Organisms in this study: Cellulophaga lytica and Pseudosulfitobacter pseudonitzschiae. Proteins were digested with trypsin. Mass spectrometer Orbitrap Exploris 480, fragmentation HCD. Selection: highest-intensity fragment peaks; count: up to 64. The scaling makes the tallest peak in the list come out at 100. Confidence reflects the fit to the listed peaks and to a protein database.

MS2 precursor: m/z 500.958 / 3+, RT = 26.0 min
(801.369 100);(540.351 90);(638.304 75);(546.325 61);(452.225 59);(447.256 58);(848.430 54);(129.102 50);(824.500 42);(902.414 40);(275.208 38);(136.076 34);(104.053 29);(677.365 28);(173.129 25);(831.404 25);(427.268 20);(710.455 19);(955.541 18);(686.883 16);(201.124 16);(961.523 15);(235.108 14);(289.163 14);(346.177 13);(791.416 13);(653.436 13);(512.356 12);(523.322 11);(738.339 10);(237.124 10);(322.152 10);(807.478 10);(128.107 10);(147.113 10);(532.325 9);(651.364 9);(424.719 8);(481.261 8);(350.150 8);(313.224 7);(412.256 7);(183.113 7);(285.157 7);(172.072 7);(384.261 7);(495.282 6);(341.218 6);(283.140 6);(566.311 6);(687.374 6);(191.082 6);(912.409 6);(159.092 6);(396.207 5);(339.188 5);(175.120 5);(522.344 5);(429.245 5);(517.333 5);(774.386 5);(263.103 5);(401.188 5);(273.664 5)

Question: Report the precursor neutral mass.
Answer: Using (m/z − 1.00728) × 3, the mass is 1499.852 Da.

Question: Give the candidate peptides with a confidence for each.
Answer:
  KAGLGLLGNMVGDKK, almost certain

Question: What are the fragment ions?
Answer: 147.11 -> y1 | 275.21 -> y2 | 447.26 -> y4 | 546.33 -> y5 | 273.66 -> y5^2 | 677.37 -> y6 | 339.19 -> y6^2 | 791.42 -> y7 | 396.21 -> y7^2 | 848.43 -> y8 | 424.72 -> y8^2 | 961.52 -> y9 | 481.26 -> y9^2 | 566.31 -> y11^2 | 651.36 -> y13^2 | 686.88 -> y14^2 | 427.27 -> b5 | 540.35 -> b6 | 653.44 -> b7 | 710.46 -> b8 | 824.50 -> b9 | 955.54 -> b10 | 129.10 -> y1-H2O | 429.25 -> y4-H2O | 774.39 -> y7-NH3 | 831.40 -> y8-NH3 | 183.11 -> b2-NH3 | 522.34 -> b6-H2O | 523.32 -> b6-NH3 | 807.48 -> b9-NH3 | 512.36 -> a6 | 495.28 -> precursor-NH3^3 | 172.07 -> int. GN | 285.16 -> int. LGN | 341.22 -> int. GLGL | 104.05 -> Imm-M
Probably co-isolated: VTYWYGGR (2+, m/z 501.25): 175.12 -> y1 | 201.12 -> b2 | 289.16 -> y3 | 452.23 -> y4 | 638.30 -> y5 | 801.37 -> y6 | 902.41 -> y7